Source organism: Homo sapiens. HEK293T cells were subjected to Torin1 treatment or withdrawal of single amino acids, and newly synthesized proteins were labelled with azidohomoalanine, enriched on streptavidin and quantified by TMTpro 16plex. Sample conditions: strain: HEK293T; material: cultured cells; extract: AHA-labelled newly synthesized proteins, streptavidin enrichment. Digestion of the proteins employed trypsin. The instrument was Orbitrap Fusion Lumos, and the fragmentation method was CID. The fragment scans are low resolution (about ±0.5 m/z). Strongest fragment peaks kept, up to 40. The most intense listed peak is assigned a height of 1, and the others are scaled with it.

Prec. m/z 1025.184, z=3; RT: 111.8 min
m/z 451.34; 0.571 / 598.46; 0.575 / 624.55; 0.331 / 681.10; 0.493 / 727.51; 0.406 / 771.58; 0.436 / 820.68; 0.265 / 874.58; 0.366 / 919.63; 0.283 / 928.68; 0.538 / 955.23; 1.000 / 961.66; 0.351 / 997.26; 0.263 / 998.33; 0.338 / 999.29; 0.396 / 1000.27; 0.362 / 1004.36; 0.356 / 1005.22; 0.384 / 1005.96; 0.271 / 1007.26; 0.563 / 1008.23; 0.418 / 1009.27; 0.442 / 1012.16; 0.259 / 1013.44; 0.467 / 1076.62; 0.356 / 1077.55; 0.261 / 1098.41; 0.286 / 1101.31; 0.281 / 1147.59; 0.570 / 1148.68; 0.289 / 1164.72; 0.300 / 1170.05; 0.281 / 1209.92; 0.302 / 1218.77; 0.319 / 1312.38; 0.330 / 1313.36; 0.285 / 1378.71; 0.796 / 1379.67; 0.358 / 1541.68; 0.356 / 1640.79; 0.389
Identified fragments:
451.34: y1
598.46: y2
727.51: y3
771.58: b10 2+
820.68: b11 2+
874.58: y4
919.63: b13-H2O 2+
928.68: b13 2+
955.23: b14-H2O 2+ or y14 2+
961.66: y5
999.29: b15 2+
1076.62: y6
1077.55: y6 13C
1147.59: y7
1148.68: y7 13C
1164.72: b7
1218.77: y8
1312.38: b20 2+
1378.71: b9
1379.67: b9 13C
1541.68: b10
1640.79: b11
Assignment: [TMTpro]-EIQDDMQTLYVNTAADSFEFK[TMTpro]
Assignment confidence: high, 99%
Runners-up: none in contention
Formula: C124[13C]14H211N27[15N]4O45S | Monoisotopic mass: 3072.5247 Da | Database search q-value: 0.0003 | Protein match: Structural maintenance of chromosomes flexible hinge domain-containing protein 1 (SMCHD1, A6NHR9) | Position in protein: 394-414 | Protein's organism: Homo sapiens | Residues whose order the peaks leave open: E1-Q7, T8-L9, N12-T13